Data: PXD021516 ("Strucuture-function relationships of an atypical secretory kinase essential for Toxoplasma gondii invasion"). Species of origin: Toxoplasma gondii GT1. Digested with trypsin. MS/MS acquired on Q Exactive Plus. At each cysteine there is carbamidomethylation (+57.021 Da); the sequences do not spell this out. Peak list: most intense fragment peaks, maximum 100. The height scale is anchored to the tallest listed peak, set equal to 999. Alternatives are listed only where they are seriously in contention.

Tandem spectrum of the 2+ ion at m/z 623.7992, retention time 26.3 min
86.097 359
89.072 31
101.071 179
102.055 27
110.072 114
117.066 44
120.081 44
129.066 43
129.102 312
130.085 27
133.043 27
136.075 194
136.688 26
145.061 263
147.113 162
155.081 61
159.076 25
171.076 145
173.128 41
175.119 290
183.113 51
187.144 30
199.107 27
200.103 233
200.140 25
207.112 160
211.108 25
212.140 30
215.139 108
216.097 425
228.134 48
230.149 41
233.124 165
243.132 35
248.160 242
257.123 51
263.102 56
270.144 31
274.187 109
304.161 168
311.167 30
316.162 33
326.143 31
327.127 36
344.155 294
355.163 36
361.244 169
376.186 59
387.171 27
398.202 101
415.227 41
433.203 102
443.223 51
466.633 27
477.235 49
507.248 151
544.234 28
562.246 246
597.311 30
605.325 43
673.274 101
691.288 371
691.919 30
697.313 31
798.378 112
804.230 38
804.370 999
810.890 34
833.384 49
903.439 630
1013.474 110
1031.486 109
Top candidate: SGAQVLEEEER, high, 99%
Mods: none | Precursor mass error: +0.1 ppm | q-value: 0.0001 | Source protein: Phospholipase/carboxylesterase (TGGT1_254690, A0A125YUU0) | Order not fixed by the main ion series: S1-G2
Peak assignments: 86.10 imm(L/I) | 101.07 imm(Q) | 102.06 imm(E) | 117.07 a2 | 129.07 internal GA | 145.06 b2 | 175.12 y1 | 200.10 internal AQ | 200.14 internal QV-CO | 215.14 internal LE-CO | 216.10 b3 | 228.13 internal QV | 243.13 internal LE | 257.12 internal GAQ | 304.16 y2 | 316.16 a4 | 326.14 b4-H2O | 327.13 b4-NH3 | 344.16 b4 | 415.23 a5 | 433.20 y3 | 443.22 b5 | 507.25 y8-H2O(2+) | 544.23 y4-H2O | 562.25 y4 | 673.27 y5-H2O | 691.29 y5 | 804.37 y6 | 903.44 y7